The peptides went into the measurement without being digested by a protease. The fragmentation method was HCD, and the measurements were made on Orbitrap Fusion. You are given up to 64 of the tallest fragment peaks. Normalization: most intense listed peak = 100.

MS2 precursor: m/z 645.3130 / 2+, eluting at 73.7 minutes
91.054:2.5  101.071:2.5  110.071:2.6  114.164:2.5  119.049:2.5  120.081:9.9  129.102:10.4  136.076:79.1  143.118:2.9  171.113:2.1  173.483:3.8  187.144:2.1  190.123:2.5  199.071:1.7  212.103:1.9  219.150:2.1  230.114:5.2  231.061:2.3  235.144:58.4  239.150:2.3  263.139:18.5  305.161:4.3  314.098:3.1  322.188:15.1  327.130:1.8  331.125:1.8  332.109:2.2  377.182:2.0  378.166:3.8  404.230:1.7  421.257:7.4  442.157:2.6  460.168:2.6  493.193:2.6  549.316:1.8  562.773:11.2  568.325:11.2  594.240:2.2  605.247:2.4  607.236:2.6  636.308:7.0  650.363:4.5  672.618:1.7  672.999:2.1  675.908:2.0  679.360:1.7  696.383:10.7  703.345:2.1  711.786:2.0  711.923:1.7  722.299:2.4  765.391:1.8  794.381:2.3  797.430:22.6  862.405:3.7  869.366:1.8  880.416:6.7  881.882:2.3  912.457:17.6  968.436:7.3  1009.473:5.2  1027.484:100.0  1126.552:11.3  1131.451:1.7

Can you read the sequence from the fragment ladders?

Precursor m/z = 645.3130, charge = 2+, neutral mass = 1288.611 Da.

From the C-terminus, the y series, with water plus one proton (19.018) as its origin:
y2 322.188: +303.170 = possibly F + R
y3 421.257: +99.069 = V
y4 568.325: +147.068 = F
y5 696.383: +128.058 = Q
y6 797.430: +101.047 = T
y7 912.457: +115.027 = D
y8 1027.484: +115.027 = D
y9 1126.552: +99.068 = V
From the last y ion to the intact peptide (MH+): 163.07 = Y

The b-ion series, read from the N-terminus, with a start of 1.007 (one proton):
b2 263.139: +262.132 = possibly V + Y
b3 378.166: +115.027 = D
b4 493.193: +115.027 = D
b5 594.240: +101.047 = T
b6 722.299: +128.059 = Q
b7 869.366: +147.067 = F
b8 968.436: +99.070 = V
MH+ minus water minus the last b ion: 303.17 = possibly F + R

Partial sequence: YVDDTQFV{303.170}.

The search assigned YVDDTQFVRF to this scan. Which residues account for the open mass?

303.170 Da is RF, whose residues add up to 303.170.
Whole peptide: calculated 1288.609 Da, measured 1288.611.

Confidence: high, 99%
Identified fragments: 101.071 (imm(Q)); 120.081 (imm(F)); 136.076 (imm(Y)); 212.103 (int TQ-H2O); 230.114 (int TQ); 231.061 (int DD); 235.144 (a2); 263.139 (b2); 305.161 (y2-NH3); 314.098 (int DDT-H2O); 322.188 (y2); 332.109 (int DDT); 377.182 (int TQF); 378.166 (b3); 404.230 (y3-NH3); 421.257 (y3); 460.168 (int DDTQ); 493.193 (b4); 562.773 (b9++); 568.325 (y4); 594.240 (b5); 636.308 (precursor-H2O++); 679.360 (y5-NH3); 696.383 (y5); 722.299 (b6); 797.430 (y6); 869.366 (b7); 912.457 (y7); 968.436 (b8); 1009.473 (y8-H2O); 1027.484 (y8); 1126.552 (y9)